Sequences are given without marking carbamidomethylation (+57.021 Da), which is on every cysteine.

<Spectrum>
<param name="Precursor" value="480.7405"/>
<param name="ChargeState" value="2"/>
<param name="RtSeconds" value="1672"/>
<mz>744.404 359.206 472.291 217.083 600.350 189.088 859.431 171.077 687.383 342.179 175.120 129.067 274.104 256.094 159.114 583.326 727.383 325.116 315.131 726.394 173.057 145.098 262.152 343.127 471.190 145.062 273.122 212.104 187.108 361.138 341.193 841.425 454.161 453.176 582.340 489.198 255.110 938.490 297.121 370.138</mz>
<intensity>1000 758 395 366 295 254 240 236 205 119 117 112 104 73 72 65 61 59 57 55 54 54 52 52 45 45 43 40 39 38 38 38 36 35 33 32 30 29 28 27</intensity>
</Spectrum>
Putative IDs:
1) TDGSQLPSR 99%
Mods: none; Molecular formula: C38H65N13O16; Theoretical neutral mass: 959.4672 Da; Precursor error: -0.8 ppm; Intensity explained: 85%; Source protein: NEDD4-like E3 ubiquitin-protein ligase WWP2 (WWP2, O00308); Position in protein: 158-166; Species: Homo sapiens; Observed mass: 959.466 Da
Fragment assignments: 175.12 is y1 | 262.15 is y2 | 359.21 is y3 | 472.29 is y4 | 600.35 is y5 | 687.38 is y6 | 744.40 is y7 | 859.43 is y8 | 217.08 is b2 | 274.10 is b3 | 361.14 is b4 | 489.20 is b5 | 341.19 is y3-H2O | 342.18 is y3-NH3 | 582.34 is y5-H2O | 583.33 is y5-NH3 | 726.39 is y7-H2O | 727.38 is y7-NH3 | 841.43 is y8-H2O | 256.09 is b3-H2O | 343.13 is b4-H2O | 471.19 is b5-H2O | 189.09 is a2 | 145.06 is internal GS | 173.06 is internal DG | 255.11 is internal GSQ-H2O | 273.12 is internal GSQ

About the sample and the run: Sampled organism(s): Homo sapiens. For these spectra the fragmentation method was HCD.